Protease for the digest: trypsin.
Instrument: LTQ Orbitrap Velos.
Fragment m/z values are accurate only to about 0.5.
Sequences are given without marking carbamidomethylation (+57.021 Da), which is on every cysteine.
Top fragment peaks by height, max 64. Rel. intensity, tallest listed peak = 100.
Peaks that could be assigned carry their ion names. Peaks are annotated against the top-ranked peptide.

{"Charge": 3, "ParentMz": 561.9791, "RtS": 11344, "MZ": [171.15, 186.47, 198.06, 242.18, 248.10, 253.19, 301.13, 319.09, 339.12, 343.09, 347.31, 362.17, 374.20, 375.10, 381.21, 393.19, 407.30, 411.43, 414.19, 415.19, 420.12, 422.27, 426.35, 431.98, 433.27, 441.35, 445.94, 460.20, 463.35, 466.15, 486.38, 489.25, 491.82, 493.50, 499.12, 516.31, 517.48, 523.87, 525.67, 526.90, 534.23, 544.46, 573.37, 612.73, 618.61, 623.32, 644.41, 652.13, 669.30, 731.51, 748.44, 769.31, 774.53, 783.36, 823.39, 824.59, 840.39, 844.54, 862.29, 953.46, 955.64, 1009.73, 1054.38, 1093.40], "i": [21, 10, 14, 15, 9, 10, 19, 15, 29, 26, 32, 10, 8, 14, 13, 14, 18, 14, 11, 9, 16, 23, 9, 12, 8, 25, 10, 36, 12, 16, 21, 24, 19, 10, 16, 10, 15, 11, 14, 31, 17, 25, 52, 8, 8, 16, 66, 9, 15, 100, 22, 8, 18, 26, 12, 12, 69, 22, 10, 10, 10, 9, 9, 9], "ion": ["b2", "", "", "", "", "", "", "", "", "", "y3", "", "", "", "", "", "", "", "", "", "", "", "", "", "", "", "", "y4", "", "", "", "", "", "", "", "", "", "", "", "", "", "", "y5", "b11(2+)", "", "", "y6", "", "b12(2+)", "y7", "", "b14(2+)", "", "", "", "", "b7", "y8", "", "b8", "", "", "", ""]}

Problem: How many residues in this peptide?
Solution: Residue count: 15.

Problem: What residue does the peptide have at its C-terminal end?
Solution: Residue: lysine (K).

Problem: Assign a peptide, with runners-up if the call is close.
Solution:
1. GIEDVYYLSALLLSK 99%

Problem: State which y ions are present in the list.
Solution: y3, y4, y5, y6, y7 and y8.

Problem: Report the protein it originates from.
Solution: Uncharacterized protein (LdCL_010009800, A0A3S5H4V4), residues 536 to 550; number of other genes with the same peptide: 4.

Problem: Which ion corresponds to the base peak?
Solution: The ion at m/z 731.51 is y7, corresponding to the last 7 residues (SALLLSK), charge 1+.

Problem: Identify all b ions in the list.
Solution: b2, b7, b8, b11, b12 and b14.